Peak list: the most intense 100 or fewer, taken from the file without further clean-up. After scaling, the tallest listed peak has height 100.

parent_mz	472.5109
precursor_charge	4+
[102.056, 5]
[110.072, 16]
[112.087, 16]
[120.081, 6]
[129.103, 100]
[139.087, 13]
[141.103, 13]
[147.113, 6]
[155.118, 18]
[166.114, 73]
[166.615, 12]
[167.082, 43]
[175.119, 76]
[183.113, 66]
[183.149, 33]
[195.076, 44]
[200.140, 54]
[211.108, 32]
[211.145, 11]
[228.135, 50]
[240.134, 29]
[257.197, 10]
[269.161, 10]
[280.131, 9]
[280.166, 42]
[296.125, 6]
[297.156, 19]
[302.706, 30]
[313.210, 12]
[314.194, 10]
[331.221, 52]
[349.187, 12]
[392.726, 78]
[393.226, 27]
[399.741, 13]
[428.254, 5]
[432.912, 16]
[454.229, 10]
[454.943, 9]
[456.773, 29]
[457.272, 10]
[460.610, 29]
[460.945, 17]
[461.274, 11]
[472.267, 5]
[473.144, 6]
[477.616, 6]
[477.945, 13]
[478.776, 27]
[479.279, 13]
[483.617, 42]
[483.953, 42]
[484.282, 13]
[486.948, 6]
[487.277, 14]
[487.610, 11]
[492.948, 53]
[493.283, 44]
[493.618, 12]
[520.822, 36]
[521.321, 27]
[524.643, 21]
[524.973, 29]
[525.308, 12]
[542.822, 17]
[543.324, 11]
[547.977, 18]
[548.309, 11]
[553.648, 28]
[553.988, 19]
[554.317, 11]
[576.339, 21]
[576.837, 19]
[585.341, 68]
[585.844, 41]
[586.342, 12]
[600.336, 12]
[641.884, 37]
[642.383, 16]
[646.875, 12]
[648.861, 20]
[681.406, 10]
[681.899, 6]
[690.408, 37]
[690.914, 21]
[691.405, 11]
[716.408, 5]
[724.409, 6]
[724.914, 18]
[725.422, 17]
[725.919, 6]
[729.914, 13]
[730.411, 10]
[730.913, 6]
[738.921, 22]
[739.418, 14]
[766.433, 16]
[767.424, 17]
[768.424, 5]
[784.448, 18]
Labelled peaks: 175.119 y1+, 331.221 y2+, 166.114 y2++, 784.448 y7+, 392.726 y7++, 456.773 y8++, 520.822 y9++, 585.341 y10++, 641.884 y11++, 428.254 y11+++, 690.408 y12++, 460.610 y12+++, 228.135 b2+, 313.210 y2-H2O+, 314.194 y2-NH3+, 766.433 y7-H2O+, 767.424 y7-NH3+, 576.339 y10-H2O++, 681.406 y12-H2O++, 681.899 y12-NH3++, 211.108 b2-NH3+, 729.914 b14-H3PO4++, 200.140 a2+, 183.149 internal PI-CO, 211.145 internal PI, 257.197 internal KK, 454.229 internal PGLAD, 102.056 imm E, 112.087 imm R-NH3, 166.615 y2++ isotope, 393.226 y7++ isotope, 457.272 y8++ isotope, 460.945 y12+++ isotope, 521.321 y9++ isotope, 576.837 y10-H2O++ isotope, 585.844 y10++ isotope, 586.342 y10++ 2nd isotope, 642.383 y11++ isotope, 690.914 y12++ isotope, 730.411 b14-H3PO4++ isotope, 730.913 b14-H3PO4++ 2nd isotope, 768.424 y7-NH3+ isotope
Plausible peptides:
#1 LNIS(+79.97)PIEKKPGLADRR, probability 99%
Modified residues: phosphorylation on S4
Chemical formula: C79H140N25O26P
Explained intensity: 48%
Bond coverage: 9 of 15
Taxon: Neurospora crassa
Measured neutral mass: 1886.014 Da
Order not fixed by the main ion series: L1-N2, I3-S4, P10-D14

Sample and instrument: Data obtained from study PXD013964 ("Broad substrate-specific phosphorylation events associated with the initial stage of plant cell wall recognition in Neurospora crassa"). Species of origin: Neurospora crassa. Recorded for this sample: strain: FGSC 2489; genotype: wild type; medium: Vogel's salts, pre-grown on 2% sucrose; treatment: D-xylose; dose: 2 mM; time: 2 minute; extract: IMAC phosphopeptide enrichment. Digestion was done with trypsin. Spectrometer: Q Exactive.